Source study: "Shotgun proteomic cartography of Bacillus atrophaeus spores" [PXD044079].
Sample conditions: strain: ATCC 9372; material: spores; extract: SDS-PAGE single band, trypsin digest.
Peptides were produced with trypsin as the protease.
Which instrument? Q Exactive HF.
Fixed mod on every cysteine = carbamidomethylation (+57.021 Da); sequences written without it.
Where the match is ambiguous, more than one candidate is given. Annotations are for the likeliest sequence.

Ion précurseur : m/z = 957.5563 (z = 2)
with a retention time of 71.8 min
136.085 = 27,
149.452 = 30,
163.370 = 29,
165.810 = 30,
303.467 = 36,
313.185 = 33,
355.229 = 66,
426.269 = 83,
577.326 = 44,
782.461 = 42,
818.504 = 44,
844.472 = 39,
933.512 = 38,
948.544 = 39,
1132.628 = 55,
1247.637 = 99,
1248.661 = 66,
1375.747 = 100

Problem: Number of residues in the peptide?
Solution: Residue count: 17.

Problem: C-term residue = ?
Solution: Arginine [R].

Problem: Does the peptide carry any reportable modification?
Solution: No modification to report.

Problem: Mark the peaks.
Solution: y5+ = 577.326 | y7+ = 818.504 | y10+ = 1132.628 | y11+ = 1247.637 | y12+ = 1375.747 | y15++ = 844.472 | b3+ = 355.229 | b4+ = 426.269 | b7+ = 782.461 | parent-H2O++ = 948.544 | int. IQA = 313.185

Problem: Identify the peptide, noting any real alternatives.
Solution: IIQALKDQADKITLTSR - near certain, 99%

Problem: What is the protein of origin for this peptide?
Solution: Ornithine aminotransferase (rocD, A0ABM5M3F8), residues 64 to 80.

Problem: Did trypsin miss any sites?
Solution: 2; cleavage was missed after K6 and K11.

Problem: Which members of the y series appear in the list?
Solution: y5, y7, y10, y11, y12 and y15.